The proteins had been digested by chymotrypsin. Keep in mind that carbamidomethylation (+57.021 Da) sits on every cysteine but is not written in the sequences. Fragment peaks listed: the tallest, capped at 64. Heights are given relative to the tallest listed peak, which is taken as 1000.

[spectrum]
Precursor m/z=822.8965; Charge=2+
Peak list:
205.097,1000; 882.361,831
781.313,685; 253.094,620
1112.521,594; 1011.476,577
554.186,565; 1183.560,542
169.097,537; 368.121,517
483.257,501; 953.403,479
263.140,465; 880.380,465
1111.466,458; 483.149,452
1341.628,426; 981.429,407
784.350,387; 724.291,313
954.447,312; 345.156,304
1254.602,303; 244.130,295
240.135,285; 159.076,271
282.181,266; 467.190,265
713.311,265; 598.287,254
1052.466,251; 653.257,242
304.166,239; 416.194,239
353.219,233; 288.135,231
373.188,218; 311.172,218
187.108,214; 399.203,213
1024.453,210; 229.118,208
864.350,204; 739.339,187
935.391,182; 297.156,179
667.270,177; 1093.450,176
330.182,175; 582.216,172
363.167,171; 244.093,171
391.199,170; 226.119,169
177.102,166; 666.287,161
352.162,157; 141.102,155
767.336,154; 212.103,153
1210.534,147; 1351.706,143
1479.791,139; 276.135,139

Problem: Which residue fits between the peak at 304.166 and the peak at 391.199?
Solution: With a residue mass of 87.032, serine (S) matches the gap of 87.033.

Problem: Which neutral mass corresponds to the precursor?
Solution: The neutral mass is 1643.778 Da, from (m/z − 1.00728) × 2.

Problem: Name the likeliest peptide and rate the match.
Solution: FGVSAATGGLADDHDVL (99%)

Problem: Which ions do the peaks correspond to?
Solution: 483.257 = y4, 598.287 = y5, 713.311 = y6, 784.350 = y7, 954.447 = y9, 1011.476 = y10, 1112.521 = y11, 1183.560 = y12, 1254.602 = y13, 1341.628 = y14, 205.097 = b2, 304.166 = b3, 391.199 = b4, 373.188 = b4-H2O, 177.102 = a2, 226.119 = internal GVS-H2O, 244.130 = internal GVS, 352.162 = internal HDV, 368.121 = internal DDH, 467.190 = internal DHDV, 483.149 = internal DDHD

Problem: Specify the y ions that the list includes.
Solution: y4, y5, y6, y7, y9, y10, y11, y12, y13 and y14.